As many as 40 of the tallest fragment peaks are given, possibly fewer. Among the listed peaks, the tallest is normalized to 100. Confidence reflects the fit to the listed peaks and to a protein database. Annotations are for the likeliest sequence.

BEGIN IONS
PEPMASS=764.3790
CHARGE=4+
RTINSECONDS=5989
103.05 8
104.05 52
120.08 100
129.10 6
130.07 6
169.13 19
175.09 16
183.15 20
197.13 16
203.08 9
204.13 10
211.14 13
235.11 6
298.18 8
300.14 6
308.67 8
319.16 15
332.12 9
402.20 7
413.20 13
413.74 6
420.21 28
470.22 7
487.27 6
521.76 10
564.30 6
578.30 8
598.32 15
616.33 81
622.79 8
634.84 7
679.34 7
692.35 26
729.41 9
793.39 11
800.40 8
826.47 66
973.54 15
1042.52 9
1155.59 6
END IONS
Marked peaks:
204.13	y2
319.16	y3
420.21	y4
616.33	y6
308.67	y6^2+
729.41	y7
826.47	y8
413.74	y8^2+
973.54	y9
487.27	y9^2+
203.08	b2
300.14	b3
800.40	b8
1042.52	b10
622.79	b12^2+
679.34	b13^2+
793.39	b15^2+
129.10	y1-H2O
402.20	y4-H2O
598.32	y6-H2O
175.09	a2
169.13	internal PV-CO
183.15	internal PL-CO
197.13	internal PV
211.14	internal PL
235.11	internal FS
298.18	internal PVT
413.20	internal PVTN(deam)
470.22	internal PVGTD
104.05	Imm-M
120.08	Imm-F
Candidate: MAPVGTDKELSDLLDFSMMFPLPVTN(deam)GK 98%
Modified residues: deamidation on N26 | Chemical formula: C136H216N30O43S3 | Calculated monoisotopic mass: 3053.4800 Da | Error: +2.3 ppm | Matched intensity: 87% | Backbone bonds with an ion: 14 of 27 | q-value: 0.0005 | Protein's organism: Homo sapiens | Order not fixed by the main ion series: M1-A2, V4-K8, E9-L10, S11-D12, L14-D15, F16-M19, P23-V24, G27-K28

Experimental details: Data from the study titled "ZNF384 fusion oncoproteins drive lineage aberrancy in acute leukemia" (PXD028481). The analysed material came from Homo sapiens. Proteolysis was carried out with trypsin. Instrument used: Q Exactive. Fragmentation used: HCD.